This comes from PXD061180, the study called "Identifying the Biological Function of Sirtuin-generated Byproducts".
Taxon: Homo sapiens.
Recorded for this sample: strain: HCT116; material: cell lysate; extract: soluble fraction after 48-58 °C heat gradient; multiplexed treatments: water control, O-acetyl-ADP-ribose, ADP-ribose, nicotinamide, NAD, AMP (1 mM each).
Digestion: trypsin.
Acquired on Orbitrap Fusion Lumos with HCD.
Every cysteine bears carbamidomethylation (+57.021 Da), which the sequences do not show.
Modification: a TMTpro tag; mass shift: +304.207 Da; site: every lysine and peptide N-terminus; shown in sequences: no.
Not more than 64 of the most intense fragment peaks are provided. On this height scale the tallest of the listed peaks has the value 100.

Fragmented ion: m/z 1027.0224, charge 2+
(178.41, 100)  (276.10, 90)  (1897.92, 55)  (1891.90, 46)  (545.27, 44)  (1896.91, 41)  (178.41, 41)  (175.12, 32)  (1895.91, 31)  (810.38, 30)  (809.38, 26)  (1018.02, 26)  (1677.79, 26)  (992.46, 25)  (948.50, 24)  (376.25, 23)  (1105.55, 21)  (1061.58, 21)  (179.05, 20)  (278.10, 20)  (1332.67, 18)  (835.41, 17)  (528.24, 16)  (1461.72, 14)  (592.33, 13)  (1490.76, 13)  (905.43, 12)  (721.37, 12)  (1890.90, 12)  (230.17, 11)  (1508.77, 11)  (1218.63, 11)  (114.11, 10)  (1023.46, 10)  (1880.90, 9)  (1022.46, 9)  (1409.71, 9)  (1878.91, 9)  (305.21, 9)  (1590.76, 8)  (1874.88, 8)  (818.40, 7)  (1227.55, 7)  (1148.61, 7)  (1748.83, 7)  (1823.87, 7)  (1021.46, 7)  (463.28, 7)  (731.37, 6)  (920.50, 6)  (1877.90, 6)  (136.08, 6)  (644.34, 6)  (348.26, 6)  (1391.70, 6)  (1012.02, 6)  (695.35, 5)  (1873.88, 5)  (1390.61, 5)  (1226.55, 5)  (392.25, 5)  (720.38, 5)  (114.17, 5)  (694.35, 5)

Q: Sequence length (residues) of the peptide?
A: It has 17 residues.

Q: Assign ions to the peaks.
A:
545.27	y5
175.12	y1
1018.02	parent-H2O^2
1677.79	y16
992.46	y10
948.50	b6
376.25	b1
1105.55	y11
1061.58	b7
1332.67	y13
835.41	b5
528.24	y5-NH3
1461.72	y14
592.33	b3
1490.76	b12-H2O
905.43	y9
721.37	b4
1508.77	b12
1218.63	y12
1409.71	b11
1878.91	b16
305.21	intact tag
1590.76	y15
818.40	y8
1148.61	b8
463.28	b2
731.37	y7
920.50	a6
644.34	y6
348.26	a1
1391.70	b11-H2O

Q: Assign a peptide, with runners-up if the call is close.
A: ASEENLLSSSSVPSADR, near certain, 99%

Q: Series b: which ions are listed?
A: b1, b2, b3, b4, b5, b6, b7, b8, b11, b12 and b16.

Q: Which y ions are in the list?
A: y1, y5, y6, y7, y8, y9, y10, y11, y12, y13, y14, y15 and y16.

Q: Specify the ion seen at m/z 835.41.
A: You are looking at b5 at m/z 835.41, which corresponds to the first 5 residues (ASEEN), charge 1+.